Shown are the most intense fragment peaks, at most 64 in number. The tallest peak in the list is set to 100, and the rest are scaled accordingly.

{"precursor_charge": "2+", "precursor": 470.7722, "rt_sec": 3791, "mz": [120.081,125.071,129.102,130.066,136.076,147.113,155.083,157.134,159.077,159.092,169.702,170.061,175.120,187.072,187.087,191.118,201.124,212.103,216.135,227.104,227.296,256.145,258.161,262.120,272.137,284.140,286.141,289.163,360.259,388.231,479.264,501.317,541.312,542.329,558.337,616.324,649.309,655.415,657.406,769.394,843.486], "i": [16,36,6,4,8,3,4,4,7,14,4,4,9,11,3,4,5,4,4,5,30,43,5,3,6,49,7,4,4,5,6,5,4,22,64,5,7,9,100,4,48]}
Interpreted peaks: {"159.092": "Imm-W", "175.120": "y(1)", "256.145": "a(2)", "272.137": "y(2)-NH3", "284.140": "b(2)", "289.163": "y(2)", "388.231": "y(3)", "501.317": "y(4)", "541.312": "y(5)-NH3", "558.337": "y(5)", "657.406": "y(6)", "843.486": "y(7)"}
Potential peptides:
1. PWVGIVNR 99%
Cleavages seen: 7 of 7 | Observed mass: 939.530 Da | Cleavage: one end was not made by the enzyme

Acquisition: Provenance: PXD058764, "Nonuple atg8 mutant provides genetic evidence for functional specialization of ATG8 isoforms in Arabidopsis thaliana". The biological source of the sample is Arabidopsis thaliana. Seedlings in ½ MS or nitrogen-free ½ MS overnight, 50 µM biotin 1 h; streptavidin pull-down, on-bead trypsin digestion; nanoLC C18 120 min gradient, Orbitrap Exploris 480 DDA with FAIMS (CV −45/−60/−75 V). Sample conditions: strain: Col-0; material: seedlings, 7-day-old; extract: streptavidin pull-down of biotinylated proteins, on-bead trypsin digest. Cleaved with trypsin. Instrument: Orbitrap Exploris 480; fragmentation: HCD.